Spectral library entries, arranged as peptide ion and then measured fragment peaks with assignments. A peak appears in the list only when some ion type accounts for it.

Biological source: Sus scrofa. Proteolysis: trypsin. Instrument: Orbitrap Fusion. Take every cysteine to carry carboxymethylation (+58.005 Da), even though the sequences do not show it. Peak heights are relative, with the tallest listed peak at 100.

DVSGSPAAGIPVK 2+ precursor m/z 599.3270
187.107/100 a2
752.467/78 y8
983.550/69 y11
343.234/51 y3
376.738/29 y8(2+)
215.103/26 b2
896.520/23 y10
411.248/14 y9-H2O(2+)
839.499/10 y9
446.189/9 b5
584.377/8 y6
302.135/8 b3
513.340/7 y5
232.093/7 int(SGS)
410.240/7 int(PAAGI)
147.113/7 y1
655.414/7 y7
418.193/6 a5
341.146/6 b4-H2O
965.540/6 y11-H2O
428.178/5 b5-H2O
185.092/5 int(SP)
313.151/4 int(GSPA)
359.158/4 b4
169.097/4 int(PA)
483.275/4 y11-H2O(2+)
837.416/3 b10-H2O
297.156/3 int(PAAG)
420.253/3 y9(2+)
129.102/3 y1-H2O
145.061/3 int(SG)
130.086/2 y1-NH3
197.128/2 int(PV)
Confidence: very strong, 99%

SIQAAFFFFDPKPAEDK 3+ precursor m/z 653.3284
784.427/100 y7
173.129/97 a2
559.279/40 y5
597.300/32 y10(2+)
201.125/23 b2
1193.590/22 y10
744.366/17 y12(2+)
392.716/16 y7(2+)
870.916/15 y15-NH3(2+)
1046.505/15 y9
670.835/14 y11(2+)
329.183/14 b3
557.241/12 int(FFFD)
400.220/12 b4
879.441/11 y15(2+)
262.140/11 y2
271.142/10 int(QAA)
226.155/10 int(PK)
Confidence: very strong, 99%

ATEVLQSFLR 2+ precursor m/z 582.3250
763.456/100 y6
650.371/67 y5
862.525/50 y7
991.571/44 y8
284.127/40 b3-H2O
522.310/35 y4
155.083/25 b2-H2O
175.120/23 y1
302.138/21 b3
173.094/20 b2
201.125/17 int(EV-CO)
120.082/17 F immonium
145.098/12 a2
231.100/11 int(TE)
633.345/10 y5-NH3
229.121/9 int(EV)
288.207/9 y2
401.208/8 b4
632.359/8 y5-H2O
213.162/7 int(VL)
435.276/6 y3
330.169/6 int(TEV)
242.153/6 int(LQ)
373.212/6 a4
271.180/6 y2-NH3
213.088/5 int(TE-H2O)
974.550/5 y8-NH3
185.167/5 int(VL-CO)
973.556/5 y8-H2O
383.200/4 b4-H2O
261.163/4 int(FL)
211.110/4 int(EV-H2O)
312.160/4 int(TEV-H2O)
Confidence: very strong, 99%